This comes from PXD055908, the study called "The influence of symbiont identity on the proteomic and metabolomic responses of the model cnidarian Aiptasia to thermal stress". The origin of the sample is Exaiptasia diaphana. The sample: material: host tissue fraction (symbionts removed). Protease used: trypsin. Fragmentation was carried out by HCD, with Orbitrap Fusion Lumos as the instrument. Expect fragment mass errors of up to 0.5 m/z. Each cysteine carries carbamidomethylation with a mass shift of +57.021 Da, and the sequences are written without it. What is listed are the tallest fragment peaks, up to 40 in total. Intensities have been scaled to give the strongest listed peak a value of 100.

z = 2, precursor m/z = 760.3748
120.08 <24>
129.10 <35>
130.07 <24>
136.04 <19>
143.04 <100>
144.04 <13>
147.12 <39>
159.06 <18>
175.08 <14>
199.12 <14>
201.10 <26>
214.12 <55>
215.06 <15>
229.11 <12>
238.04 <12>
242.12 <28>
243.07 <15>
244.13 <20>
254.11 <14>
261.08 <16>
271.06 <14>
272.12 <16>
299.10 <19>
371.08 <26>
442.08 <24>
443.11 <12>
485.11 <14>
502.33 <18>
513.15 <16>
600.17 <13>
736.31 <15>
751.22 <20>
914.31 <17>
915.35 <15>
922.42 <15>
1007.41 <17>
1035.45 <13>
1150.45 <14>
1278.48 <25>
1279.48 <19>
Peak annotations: y1 +K at 147.12, y2 +N at 261.08, y4 +QI at 502.33, y6 +FS at 736.31, y9 +SAL at 1007.41, b4 at 371.08, b5 +A at 442.08, b6 +A at 513.15, b7 +S at 600.17, y1-H2O at 129.10, y2-NH3 at 244.13, b10-NH3 at 914.31, a2 at 199.12, a6 at 485.11, prec-H2O^2 at 751.22, F immonium at 120.08
Likeliest peptide: [-17.0265]-QDSGAASALFSQINK
Assignment confidence: 0.98
Mass error: +2.4 ppm; Share of listed intensity explained: 38%; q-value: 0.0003; Protein's organism: Exaiptasia diaphana; Neutral mass: 1518.735 Da